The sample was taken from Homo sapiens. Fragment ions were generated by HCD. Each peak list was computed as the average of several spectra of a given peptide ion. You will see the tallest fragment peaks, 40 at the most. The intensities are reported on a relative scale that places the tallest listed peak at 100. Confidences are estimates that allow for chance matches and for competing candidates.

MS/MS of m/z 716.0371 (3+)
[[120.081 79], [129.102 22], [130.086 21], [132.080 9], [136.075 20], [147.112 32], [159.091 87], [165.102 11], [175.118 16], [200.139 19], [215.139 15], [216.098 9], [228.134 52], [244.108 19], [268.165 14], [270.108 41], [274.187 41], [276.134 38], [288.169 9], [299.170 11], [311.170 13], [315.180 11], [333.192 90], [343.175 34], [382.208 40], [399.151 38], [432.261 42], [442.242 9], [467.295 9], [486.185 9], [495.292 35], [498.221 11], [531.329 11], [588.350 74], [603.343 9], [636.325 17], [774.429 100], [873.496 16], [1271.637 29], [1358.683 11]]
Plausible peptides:
- GGIATIFQSPGDEVWGVVWK, probability 0.99
Source protein: Gamma-glutamylcyclotransferase (GGCT, O75223)
Protein positions: 66-85
Peak assignments:
[[120.081 79] <imm(F)>, [129.102 22] <y(1)-18>, [130.086 21] <y(1)-17>, [132.080 9] <none>, [136.075 20] <none>, [147.112 32] <y(1)>, [159.091 87] <imm(W)>, [165.102 11] <none>, [175.118 16] <none>, [200.139 19] <a(3)>, [215.139 15] <int TI>, [216.098 9] <int QS>, [228.134 52] <b(3)>, [244.108 19] <int WG>, [268.165 14] <none>, [270.108 41] <int PGD>, [274.187 41] <none>, [276.134 38] <int FQ>, [288.169 9] <none>, [299.170 11] <b(4)>, [311.170 13] <none>, [315.180 11] <y(2)-18>, [333.192 90] <y(2)>, [343.175 34] <int VWG>, [382.208 40] <b(5)-18>, [399.151 38] <int PGDE>, [432.261 42] <y(3)>, [442.242 9] <int VWGV>, [467.295 9] <none>, [486.185 9] <none>, [495.292 35] <b(6)-18>, [498.221 11] <int PGDEV>, [531.329 11] <y(4)>, [588.350 74] <y(5)>, [603.343 9] <none>, [636.325 17] <y(11)^2>, [774.429 100] <y(6)>, [873.496 16] <y(7)>, [1271.637 29] <y(11)>, [1358.683 11] <y(12)>]